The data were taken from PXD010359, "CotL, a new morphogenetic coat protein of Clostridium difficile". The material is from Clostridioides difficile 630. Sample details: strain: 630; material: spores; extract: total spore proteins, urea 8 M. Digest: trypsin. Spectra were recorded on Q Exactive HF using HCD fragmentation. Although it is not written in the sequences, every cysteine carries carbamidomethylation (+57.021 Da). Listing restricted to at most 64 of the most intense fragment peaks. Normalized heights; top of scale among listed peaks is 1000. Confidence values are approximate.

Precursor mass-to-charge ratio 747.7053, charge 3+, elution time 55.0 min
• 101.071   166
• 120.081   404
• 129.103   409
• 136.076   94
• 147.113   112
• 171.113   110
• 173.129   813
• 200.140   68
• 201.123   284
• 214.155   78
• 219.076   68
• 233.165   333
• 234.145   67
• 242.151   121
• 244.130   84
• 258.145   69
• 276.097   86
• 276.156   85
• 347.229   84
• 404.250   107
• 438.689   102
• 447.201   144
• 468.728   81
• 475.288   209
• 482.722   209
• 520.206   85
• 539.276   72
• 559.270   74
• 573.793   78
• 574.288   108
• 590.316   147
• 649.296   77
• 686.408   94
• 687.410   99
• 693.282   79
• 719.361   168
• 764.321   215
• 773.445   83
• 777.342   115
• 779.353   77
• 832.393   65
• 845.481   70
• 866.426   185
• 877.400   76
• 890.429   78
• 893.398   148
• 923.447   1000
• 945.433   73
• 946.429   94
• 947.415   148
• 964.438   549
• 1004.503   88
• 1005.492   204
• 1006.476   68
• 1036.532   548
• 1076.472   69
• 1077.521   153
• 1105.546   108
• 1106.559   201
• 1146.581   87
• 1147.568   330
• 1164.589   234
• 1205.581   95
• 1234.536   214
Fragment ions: {"y1 +K": 147.11, "y2 +E": 276.16, "y3 +K": 404.25, "y4 +A": 475.29, "y5 +D": 590.32, "y6 +E": 719.36, "y7 +F": 866.43, "y8 +G": 923.45, "y9 +I": 1036.53, "y10 +Q": 1164.59, "b2 +TV": 201.12, "b5 +DKD": 559.27, "b7 +GY": 779.35, "b8 +N": 893.40, "b8²⁺": 447.20, "b9 +A": 964.44, "b9²⁺": 482.72, "b10 +I": 1077.52, "b11 +Q": 1205.58, "y1-H2O": 129.10, "y2-H2O": 258.15, "y10-H2O": 1146.58, "y10-NH3": 1147.57, "y10-H2O²⁺": 573.79, "y10-NH3²⁺": 574.29, "y16-H2O²⁺": 890.43, "b8-NH3²⁺": 438.69, "b9-H2O": 946.43, "b9-NH3": 947.42, "a2": 173.13, "int IG": 171.11, "int AK": 200.14, "int IQ-CO": 214.16, "int IQ": 242.15, "int DK": 244.13, "immonium Q": 101.07, "immonium F": 120.08, "immonium Y": 136.08}
Sequence: TVDKDGYNAIQIGFEDAKEK, 99%
Mods: none; Chemical formula: C98H153N25O35; Monoisotopic mass: 2240.0961 Da; Precursor error: -0.9 ppm; Source protein: Large ribosomal subunit protein uL3 (rplC, Q18CG0); Organism: Clostridioides difficile